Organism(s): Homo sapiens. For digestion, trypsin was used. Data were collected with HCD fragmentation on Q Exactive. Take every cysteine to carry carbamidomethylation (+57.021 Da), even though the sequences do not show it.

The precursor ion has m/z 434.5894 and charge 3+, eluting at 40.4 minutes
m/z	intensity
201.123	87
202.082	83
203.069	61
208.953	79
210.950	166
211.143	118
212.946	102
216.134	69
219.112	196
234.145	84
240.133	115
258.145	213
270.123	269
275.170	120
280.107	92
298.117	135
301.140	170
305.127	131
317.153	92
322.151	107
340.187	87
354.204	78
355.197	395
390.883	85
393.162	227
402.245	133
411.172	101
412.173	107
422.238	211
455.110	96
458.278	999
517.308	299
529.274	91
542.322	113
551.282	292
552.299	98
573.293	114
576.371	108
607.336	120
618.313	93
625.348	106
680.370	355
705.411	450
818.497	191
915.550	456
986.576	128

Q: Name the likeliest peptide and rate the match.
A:
#1 AFPAPIEKTISK (confidence 99%)

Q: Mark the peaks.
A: 234.145 y2, 576.371 y5, 705.411 y6, 818.497 y7, 915.550 y8, 458.278 y8^2, 542.322 y10^2, 219.112 b2, 216.134 y2-18, 340.187 int. PIE